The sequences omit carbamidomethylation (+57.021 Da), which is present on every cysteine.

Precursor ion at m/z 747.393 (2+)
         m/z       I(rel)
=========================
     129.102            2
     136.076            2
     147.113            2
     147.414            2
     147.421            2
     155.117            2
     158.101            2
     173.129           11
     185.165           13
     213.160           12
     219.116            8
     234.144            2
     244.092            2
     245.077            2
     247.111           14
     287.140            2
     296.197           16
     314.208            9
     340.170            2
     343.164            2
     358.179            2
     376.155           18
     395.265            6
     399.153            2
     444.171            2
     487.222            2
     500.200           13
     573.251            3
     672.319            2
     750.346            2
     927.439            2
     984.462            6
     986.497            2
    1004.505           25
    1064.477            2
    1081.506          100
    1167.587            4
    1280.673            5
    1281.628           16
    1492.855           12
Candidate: VITVPGYFNQAER
Confidence: 90%
Modified residues: none | Calculated monoisotopic mass: 1492.7674 Da | Explained intensity: 56% | Backbone bonds with an ion: 5 of 12 | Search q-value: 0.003 | Neutral mass: 1492.771 Da | Specificity: one end was not made by the enzyme | Residues the ladder does not order: V1-I2, Y7-R13
Fragment ions:
1081.506	y9
296.197	b3-H2O
1281.628	y11
185.165	a2
213.160	b2
314.208	b3
984.462	y8
395.265	b4-H2O
287.140	y2-NH3
1064.477	y9-NH3
136.076	immonium Y
927.439	y7
358.179	y3-NH3

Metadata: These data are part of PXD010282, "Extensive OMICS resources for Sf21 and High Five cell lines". Species in the dataset: Spodoptera frugiperda and Trichoplusia ni. Sample details: strain: High Five; material: cells; extract: tryptic peptides, high pH reversed-phase prefractionated; method: MaxQuant Andromeda peak list, HCD FTMS. The digest was prepared with trypsin. Where isotope peaks gave a fragment's charge, it was converted to its singly charged m/z.